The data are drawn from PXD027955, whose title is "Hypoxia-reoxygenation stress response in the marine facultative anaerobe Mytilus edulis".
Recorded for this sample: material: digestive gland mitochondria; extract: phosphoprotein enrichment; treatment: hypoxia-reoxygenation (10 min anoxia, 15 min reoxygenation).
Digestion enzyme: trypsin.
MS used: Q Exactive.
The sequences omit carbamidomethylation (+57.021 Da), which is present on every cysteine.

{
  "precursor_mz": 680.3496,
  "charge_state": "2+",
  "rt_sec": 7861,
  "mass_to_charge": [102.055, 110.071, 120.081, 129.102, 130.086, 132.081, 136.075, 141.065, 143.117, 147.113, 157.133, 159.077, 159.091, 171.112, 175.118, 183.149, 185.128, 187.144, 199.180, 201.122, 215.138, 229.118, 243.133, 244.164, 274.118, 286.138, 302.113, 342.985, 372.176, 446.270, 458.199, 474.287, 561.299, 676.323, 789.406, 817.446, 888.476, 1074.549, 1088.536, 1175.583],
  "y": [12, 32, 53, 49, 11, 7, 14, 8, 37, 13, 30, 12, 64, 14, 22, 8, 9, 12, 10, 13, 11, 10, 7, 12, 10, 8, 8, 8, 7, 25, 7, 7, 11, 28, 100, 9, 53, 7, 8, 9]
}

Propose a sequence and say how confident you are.
GIDWVIDDIASR (99%)

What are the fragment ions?
mz,ion
141.07,internal AS-H2O
143.12,a2
157.13,internal IA-CO
159.08,internal AS
159.09,Imm-W
171.11,b2
175.12,y1
185.13,internal IA
201.12,internal ID-CO
229.12,internal ID
274.12,internal DW-CO
286.14,b3
302.11,internal DW
446.27,y4
561.30,y5
676.32,y6
789.41,y7
888.48,y8
1074.55,y9